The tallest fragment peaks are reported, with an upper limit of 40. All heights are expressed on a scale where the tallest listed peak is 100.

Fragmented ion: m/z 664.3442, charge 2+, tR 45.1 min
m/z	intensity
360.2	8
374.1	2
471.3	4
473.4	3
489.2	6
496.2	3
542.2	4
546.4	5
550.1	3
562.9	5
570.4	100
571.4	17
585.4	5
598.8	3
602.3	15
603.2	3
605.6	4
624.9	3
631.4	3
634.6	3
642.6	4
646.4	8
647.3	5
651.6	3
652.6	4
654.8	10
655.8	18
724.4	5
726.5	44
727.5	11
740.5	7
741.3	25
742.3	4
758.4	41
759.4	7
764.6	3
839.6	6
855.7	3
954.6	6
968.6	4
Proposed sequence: MNQDIGVPLGQR
P(correct): 99%
Precursor mass error: +1.8 ppm
Matched intensity: 75%
Bonds covered: 7 of 11
Measured neutral mass: 1326.674 Da
Specificity: one end was not made by the enzyme
Residues whose order the peaks leave open: N2-Q3, G6-V7, G10-R12
Fragment assignments:
360.2 → y3
374.1 → b3
471.3 → b4-H2O
473.4 → y4
489.2 → b4
570.4 → y5
571.4 → y5 M+1
585.4 → b5-NH3
598.8 → y11++
602.3 → b5
603.2 → b5 M+1
726.5 → y7
727.5 → y7 M+1
741.3 → b7-NH3
742.3 → b7-NH3 M+1
758.4 → b7
759.4 → b7 M+1
839.6 → y8
954.6 → y9
968.6 → b9

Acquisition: This one is from Methanomassiliicoccus luminyensis B10. Sample details: strain: B10 (DSM 25720); material: cell pellet; medium: Mpt1 medium with 16.7 mM trimethylamine; setting: anoxic batch culture, H2/CO2 80:20, 37 °C, dark; time: early exponential growth phase; extract: whole-cell protein, SDS-PAGE in-gel digest. Digestion was done with trypsin. MS/MS on LTQ Orbitrap, fragmentation by CID. MS2 resolution: low (0.5 m/z tolerance).